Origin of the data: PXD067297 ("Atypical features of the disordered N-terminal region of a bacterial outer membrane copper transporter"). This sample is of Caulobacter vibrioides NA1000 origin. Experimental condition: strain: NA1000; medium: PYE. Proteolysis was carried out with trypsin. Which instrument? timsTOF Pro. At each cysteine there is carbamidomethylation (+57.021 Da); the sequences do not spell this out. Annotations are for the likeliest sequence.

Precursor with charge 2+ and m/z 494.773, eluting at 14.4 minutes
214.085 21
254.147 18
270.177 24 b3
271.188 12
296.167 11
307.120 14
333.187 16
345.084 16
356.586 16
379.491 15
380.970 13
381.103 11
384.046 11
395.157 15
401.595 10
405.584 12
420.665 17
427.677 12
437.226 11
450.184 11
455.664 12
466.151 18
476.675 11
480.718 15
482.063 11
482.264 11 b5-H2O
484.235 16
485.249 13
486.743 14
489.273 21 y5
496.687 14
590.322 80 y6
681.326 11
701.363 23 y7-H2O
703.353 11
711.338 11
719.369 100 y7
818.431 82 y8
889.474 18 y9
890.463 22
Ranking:
- VAVETTAAAR | 0.99
Elemental formula: C41H73N13O15; Monoisotopic mass: 987.5349 Da; Explained intensity: 45%; Observed mass: 987.531 Da; Cleavage: one end was not made by the enzyme